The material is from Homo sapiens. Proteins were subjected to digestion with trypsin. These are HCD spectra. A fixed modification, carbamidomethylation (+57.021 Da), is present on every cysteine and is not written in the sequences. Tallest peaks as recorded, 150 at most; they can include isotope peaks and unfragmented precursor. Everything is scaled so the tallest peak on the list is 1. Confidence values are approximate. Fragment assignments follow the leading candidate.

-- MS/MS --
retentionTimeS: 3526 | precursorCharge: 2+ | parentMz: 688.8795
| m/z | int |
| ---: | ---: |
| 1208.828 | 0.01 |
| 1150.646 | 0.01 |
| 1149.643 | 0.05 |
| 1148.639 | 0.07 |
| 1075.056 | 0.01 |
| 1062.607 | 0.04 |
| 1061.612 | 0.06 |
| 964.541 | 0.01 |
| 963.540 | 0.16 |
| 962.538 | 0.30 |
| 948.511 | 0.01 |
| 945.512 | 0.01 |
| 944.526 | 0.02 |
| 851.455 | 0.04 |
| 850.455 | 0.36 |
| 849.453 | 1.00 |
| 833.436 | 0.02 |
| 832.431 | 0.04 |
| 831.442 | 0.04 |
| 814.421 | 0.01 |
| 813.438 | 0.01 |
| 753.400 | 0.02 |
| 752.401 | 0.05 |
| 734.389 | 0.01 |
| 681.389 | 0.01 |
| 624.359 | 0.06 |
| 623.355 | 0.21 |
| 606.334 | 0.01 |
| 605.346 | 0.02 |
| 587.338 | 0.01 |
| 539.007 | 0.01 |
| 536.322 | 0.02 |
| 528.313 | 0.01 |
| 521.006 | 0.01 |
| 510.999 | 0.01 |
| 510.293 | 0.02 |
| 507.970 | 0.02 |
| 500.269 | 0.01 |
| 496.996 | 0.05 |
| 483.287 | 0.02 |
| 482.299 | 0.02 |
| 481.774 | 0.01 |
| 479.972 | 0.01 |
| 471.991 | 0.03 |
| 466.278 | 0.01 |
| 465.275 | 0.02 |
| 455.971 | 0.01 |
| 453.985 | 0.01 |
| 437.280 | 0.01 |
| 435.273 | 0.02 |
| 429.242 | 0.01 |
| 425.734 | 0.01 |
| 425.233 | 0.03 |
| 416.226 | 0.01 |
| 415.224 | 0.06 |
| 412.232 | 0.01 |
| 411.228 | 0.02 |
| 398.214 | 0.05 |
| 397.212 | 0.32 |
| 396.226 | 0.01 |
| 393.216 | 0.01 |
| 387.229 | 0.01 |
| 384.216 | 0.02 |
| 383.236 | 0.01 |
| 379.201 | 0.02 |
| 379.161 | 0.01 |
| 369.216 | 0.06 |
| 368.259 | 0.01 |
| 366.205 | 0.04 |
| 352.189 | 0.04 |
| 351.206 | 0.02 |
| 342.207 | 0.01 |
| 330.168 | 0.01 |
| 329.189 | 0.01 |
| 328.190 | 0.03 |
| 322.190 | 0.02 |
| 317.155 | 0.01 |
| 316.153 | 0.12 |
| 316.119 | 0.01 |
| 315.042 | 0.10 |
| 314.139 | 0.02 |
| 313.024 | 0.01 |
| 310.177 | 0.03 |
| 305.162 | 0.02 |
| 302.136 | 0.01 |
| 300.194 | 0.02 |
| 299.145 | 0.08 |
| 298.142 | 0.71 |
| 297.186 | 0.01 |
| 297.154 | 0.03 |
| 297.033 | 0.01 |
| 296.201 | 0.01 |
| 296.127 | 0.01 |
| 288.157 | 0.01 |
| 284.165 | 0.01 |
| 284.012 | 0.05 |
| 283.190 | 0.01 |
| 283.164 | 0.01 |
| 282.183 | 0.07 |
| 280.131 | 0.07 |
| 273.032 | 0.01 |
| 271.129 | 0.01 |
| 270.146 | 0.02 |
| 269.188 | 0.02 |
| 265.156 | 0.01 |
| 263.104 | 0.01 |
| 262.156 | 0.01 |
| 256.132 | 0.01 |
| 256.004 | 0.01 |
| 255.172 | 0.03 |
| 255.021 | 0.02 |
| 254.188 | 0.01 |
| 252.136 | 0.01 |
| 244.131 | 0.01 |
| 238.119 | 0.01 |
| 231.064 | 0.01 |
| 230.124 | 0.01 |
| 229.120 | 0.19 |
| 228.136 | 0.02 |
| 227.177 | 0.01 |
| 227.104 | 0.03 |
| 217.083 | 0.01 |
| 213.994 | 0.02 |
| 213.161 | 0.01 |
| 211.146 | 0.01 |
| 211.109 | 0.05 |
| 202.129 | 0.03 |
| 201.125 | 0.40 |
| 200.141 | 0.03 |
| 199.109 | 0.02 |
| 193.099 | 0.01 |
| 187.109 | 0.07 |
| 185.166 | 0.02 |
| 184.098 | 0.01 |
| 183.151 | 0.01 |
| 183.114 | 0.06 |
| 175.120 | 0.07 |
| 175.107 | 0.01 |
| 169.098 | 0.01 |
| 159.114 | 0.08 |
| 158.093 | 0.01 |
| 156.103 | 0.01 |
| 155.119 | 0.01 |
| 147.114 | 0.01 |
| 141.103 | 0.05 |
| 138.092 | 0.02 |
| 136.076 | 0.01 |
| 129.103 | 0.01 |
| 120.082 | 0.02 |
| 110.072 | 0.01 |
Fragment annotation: 120.082 = immonium F, 158.093 = y1-NH3, 159.114 = int SV-CO, 169.098 = int SV-H2O, 175.120 = y1, 183.151 = int LP-CO, 185.166 = int VL-CO, 187.109 = int SV, 199.109 = int PE-CO, 201.125 = a2, 202.129 = a2 13C, 211.109 = b2-H2O, 211.146 = int LP, 213.161 = int VL, 217.083 = int ES, 227.104 = int PE, 229.120 = b2, 230.124 = b2 13C, 282.183 = int LSV-H2O, 288.157 = a3, 296.127 = int PES-H2O, 298.142 = b3-H2O, 299.145 = b3-H2O 13C, 300.194 = int LSV, 305.162 = y2-NH3, 314.139 = int PES, 316.153 = b3, 317.155 = b3 13C, 322.190 = y2, 387.229 = a4, 397.212 = b4-H2O, 398.214 = b4-H2O 13C, 415.224 = b4, 416.226 = b4 13C, 425.233 = y7++, 425.734 = y7++ 13C, 435.273 = y3, 481.774 = y8++, 510.293 = b5-H2O, 528.313 = b5, 536.322 = y4, 605.346 = y5-H2O, 606.334 = y5-NH3, 623.355 = y5, 624.359 = y5 13C, 734.389 = y6-H2O, 752.401 = y6, 753.400 = y6 13C, 831.442 = y7-H2O, 832.431 = y7-NH3, 833.436 = y7-NH3 13C, 849.453 = y7, 850.455 = y7 13C, 851.455 = y7 13C2, 944.526 = y8-H2O, 945.512 = y8-NH3, 962.538 = y8, 963.540 = y8 13C, 964.541 = y8 13C2, 1061.612 = y9, 1062.607 = y9 13C, 1148.639 = y10, 1149.643 = y10 13C, 1150.646 = y10 13C2
Peptide: N(deam)LSVLPESTLFR
Posterior probability: 99%
Elemental formula: C62H101N15O20; Precursor mass error: +7.1 ppm; Backbone bonds with an ion: 10 of 11; Measured neutral mass: 1375.744 Da; Order not shown by the fragments: N1-L2